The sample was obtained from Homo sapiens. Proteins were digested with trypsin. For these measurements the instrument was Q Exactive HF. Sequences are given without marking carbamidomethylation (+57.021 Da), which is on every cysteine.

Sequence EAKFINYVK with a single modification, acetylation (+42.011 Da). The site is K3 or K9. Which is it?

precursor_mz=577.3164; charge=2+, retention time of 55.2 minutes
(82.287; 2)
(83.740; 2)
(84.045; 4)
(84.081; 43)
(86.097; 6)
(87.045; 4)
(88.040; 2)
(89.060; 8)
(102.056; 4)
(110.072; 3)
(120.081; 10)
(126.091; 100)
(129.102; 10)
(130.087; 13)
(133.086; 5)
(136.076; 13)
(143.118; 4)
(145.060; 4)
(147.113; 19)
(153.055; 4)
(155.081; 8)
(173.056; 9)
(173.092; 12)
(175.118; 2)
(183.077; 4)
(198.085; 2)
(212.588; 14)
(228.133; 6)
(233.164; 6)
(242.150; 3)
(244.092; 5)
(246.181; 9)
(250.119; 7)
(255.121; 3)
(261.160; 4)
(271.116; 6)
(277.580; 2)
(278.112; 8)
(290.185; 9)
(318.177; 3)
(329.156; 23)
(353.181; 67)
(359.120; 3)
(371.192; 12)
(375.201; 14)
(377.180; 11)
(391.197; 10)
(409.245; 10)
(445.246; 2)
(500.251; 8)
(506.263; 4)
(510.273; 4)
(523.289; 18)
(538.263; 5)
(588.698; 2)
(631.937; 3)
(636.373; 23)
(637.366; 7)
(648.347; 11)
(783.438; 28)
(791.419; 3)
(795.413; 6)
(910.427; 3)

It sits on K3: EAK[Acetyl]FINYVK. Compatible with y1 at 147.113, y5 at 636.373 and y6 at 783.438: K3. Not compatible: K9.

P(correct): 99%
Annotation:
84.045: immonium E-H2O
84.081: immonium K-NH3
86.097: immonium L/I
102.056: a1
120.081: immonium F
126.091: immonium K(ac)-NH3
129.102: y1-H2O
130.087: y1-NH3
136.076: immonium Y
143.118: immonium K(ac)
147.113: y1
173.092: a2
183.077: b2-H2O
246.181: y2
353.181: b3-H2O
371.192: b3
375.201: internal FIN
377.180: internal NYV
391.197: internal INY
409.245: y3
500.251: b4-H2O
506.263: y4-NH3
523.289: y4
538.263: internal FINY
636.373: y5
783.438: y6